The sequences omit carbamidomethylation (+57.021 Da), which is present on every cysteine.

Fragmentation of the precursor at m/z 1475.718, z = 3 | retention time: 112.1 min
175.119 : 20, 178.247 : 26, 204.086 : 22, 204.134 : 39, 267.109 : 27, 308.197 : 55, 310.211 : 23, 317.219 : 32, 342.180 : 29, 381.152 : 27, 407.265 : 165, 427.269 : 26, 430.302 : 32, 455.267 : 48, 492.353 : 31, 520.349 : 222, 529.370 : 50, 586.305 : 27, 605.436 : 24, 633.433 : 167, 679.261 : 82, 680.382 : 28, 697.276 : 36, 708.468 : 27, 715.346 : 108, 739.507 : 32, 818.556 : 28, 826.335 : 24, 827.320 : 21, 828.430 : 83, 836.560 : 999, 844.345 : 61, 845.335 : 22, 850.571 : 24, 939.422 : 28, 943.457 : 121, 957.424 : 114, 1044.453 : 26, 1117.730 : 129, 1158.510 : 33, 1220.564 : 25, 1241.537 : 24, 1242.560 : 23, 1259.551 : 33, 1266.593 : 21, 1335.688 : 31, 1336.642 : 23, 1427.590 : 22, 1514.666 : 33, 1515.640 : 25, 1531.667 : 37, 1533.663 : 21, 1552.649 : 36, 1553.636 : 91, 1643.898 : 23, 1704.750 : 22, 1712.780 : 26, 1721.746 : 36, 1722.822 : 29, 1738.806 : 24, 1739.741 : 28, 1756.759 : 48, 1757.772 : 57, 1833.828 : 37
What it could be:
* EHNMNAFLSNTQGSPQPPFLMEIDYNGCDPAIPPIVLIGK | 90%
Modifications: only the fixed ones
Cleavages seen: 17 of 39
Measured neutral mass: 4424.132 Da
Annotated peaks: 836.560 y8; 520.349 int. PPIVL; 633.433 int. PPIVLI; 407.265 int. PPIV; 1117.730 y11; 957.424 b8; 715.346 int. PPFLME; 679.261 b6-H2O; 844.345 b7; 1757.772 b16 M+1; 308.197 int. IPP; 529.370 y5; 1756.759 b16; 455.267 int. PPFL; 204.134 y2; 1531.667 b14; 697.276 b6; 1259.551 b11; 1158.510 b10; 739.507 y7; 430.302 y4; 317.219 y3; 342.180 int. PPF; 939.422 b8-H2O; 1739.741 b16-NH3; 381.152 b3; 267.109 b2; 586.305 int. PPFLM; 1044.453 b9; 826.335 b7-H2O; 1241.537 b11-H2O; 310.211 int. PIV; 1427.590 b13-NH3; 827.320 b7-NH3

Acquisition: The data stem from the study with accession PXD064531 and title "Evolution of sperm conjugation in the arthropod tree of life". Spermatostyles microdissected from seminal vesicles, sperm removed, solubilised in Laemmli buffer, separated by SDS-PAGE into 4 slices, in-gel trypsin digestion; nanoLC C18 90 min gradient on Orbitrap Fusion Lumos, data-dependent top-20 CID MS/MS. Conditions of this sample: organism: Cuerna striata; material: spermatostyles (pooled from several males); extract: SDS-PAGE gel slice, in-gel tryptic digest; fraction: gel slice 3. Proteins were subjected to digestion with trypsin. Instrument = Orbitrap Fusion Lumos.